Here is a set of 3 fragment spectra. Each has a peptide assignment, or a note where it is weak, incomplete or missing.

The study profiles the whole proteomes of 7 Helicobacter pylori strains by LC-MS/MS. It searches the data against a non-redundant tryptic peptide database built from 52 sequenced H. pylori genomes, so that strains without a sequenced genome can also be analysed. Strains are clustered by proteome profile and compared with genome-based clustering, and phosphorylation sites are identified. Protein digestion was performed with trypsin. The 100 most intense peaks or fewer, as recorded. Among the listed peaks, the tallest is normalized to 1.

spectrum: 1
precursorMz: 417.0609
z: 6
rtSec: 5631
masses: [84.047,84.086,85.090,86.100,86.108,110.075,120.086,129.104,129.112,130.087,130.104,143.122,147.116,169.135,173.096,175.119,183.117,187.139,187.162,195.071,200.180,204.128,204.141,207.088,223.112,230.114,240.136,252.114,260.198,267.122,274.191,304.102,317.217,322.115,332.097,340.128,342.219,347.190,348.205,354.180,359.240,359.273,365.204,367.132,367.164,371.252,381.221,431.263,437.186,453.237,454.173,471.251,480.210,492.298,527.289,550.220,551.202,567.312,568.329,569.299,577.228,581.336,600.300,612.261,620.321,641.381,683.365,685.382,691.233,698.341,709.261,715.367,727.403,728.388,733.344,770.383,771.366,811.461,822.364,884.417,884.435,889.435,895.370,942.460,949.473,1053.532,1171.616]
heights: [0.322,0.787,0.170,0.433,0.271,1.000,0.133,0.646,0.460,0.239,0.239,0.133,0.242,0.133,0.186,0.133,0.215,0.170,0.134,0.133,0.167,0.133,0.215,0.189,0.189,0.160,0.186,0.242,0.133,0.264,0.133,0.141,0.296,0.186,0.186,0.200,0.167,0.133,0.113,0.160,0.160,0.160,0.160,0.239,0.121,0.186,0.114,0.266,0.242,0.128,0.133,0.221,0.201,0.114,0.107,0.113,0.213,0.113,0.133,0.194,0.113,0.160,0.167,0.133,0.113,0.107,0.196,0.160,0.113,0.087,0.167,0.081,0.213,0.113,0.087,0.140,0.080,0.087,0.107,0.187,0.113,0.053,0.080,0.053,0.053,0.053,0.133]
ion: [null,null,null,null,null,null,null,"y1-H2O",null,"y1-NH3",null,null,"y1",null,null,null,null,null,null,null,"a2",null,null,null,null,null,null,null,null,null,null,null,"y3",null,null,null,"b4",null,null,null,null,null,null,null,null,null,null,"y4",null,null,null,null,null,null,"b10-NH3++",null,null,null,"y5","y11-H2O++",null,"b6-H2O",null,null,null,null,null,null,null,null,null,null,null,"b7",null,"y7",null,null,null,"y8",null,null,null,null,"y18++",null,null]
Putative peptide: KVGGKEEITQVATISANSDHNIGK at M+1
Estimated confidence: 80%

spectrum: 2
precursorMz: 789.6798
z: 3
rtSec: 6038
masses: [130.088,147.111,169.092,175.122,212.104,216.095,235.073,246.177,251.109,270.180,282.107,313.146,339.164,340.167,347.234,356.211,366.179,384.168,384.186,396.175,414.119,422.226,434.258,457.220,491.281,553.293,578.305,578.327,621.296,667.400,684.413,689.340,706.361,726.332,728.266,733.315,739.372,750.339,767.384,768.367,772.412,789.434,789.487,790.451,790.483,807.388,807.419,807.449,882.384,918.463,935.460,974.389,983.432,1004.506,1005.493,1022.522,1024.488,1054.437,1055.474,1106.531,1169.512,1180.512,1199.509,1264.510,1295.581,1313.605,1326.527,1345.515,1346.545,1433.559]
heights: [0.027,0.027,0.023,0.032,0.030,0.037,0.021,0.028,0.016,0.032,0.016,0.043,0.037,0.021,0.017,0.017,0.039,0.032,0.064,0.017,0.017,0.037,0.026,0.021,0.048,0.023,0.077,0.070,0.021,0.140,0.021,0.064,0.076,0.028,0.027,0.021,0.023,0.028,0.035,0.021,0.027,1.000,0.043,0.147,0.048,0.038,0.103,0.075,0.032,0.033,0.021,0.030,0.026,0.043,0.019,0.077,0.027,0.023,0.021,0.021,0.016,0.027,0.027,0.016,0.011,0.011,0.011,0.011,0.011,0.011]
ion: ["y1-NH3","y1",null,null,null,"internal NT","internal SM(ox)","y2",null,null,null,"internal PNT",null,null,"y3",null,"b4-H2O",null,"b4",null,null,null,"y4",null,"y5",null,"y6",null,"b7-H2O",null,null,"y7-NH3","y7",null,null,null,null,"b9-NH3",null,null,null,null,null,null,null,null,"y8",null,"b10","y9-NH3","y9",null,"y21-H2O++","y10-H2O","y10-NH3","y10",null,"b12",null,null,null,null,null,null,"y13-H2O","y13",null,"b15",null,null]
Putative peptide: APNTPASGAN(deam)GDGSM(ox)SQTQSGSTVK
Estimated confidence: 90%
PTMs: deamidation on N10 and oxidation on M15 | Chemical formula: C92H151N29O42S | Mass error: -4.9 ppm | From protein: Protease 1 (P15636) | Residues: 287-311 | Order not shown by the fragments: A1-T4, P5-N10, G11-D12, G13-M15

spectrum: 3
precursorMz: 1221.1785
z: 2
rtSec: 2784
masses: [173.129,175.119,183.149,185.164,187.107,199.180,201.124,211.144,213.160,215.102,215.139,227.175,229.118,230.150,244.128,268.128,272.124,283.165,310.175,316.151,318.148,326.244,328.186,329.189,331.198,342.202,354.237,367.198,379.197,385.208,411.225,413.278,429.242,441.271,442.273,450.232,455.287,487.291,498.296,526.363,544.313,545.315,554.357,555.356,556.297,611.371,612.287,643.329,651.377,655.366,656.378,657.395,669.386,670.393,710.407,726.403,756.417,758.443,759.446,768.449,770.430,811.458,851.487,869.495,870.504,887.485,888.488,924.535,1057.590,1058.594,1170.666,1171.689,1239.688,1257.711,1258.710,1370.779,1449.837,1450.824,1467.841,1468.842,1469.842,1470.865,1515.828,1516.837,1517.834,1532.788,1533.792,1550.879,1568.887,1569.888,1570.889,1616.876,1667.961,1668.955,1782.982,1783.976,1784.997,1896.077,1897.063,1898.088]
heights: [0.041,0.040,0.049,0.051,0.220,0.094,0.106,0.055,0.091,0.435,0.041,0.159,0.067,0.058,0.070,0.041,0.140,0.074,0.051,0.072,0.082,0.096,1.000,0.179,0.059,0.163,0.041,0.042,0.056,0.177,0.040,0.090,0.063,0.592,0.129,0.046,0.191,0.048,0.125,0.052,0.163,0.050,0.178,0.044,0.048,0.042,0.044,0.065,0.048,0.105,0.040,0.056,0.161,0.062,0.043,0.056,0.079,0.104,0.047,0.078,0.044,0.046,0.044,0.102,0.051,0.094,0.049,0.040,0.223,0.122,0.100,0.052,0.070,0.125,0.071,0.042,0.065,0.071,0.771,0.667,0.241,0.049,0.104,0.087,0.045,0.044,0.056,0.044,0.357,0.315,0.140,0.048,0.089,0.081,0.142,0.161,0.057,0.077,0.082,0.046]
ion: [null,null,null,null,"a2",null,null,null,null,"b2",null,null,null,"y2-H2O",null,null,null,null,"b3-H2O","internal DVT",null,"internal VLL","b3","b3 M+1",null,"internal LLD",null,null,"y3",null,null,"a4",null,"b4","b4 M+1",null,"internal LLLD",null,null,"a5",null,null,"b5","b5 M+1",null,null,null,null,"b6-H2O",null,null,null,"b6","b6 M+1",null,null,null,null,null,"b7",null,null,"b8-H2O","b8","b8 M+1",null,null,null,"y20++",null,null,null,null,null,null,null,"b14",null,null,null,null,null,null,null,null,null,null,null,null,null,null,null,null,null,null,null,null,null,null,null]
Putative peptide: DVLLLDVTPLSLGIE(cam)TLGGVMTK
Estimated confidence: 35%